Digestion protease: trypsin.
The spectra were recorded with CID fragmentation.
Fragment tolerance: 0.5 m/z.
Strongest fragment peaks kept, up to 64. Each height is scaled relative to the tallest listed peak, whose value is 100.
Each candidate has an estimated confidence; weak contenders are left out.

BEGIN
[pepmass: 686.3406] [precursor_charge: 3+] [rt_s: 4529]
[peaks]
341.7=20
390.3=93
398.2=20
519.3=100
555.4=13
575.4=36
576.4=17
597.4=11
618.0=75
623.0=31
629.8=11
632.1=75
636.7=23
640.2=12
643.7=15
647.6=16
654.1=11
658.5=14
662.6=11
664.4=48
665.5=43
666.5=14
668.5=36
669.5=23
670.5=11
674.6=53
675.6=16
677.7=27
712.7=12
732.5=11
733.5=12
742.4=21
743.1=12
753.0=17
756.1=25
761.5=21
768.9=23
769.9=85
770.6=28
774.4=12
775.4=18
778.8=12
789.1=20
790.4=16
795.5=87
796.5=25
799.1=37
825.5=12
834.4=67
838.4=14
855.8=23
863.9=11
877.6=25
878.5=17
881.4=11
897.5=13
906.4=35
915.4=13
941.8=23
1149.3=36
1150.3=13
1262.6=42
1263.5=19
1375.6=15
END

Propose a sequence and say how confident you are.
DMTLLNSMDKILYESQR (confident)

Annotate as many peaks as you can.
390.3 -> y3 +SQR; 519.3 -> y4 +E; 341.7 -> y5^2 +Y; 795.5 -> y6 +L; 398.2 -> y6^2; 742.4 -> y12^2; 799.1 -> y13^2 +L; 855.8 -> y14^2 +L; 775.4 -> b7; 575.4 -> b10^2 +MDK; 1262.6 -> b11 +I; 632.1 -> b11^2; 1375.6 -> b12 +L; 769.9 -> b13^2 +Y; 834.4 -> b14^2 +E; 623.0 -> b11-H2O^2; 825.5 -> b14-H2O^2; 906.4 -> b8 or y15^2; 796.5 -> y6 M+1; 1263.5 -> b11 M+1

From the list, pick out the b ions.
b7, b10, b11, b12, b13 and b14.

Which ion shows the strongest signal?
m/z 519.3 is due to y4, that is, the last 4 residues (ESQR), charge 1+.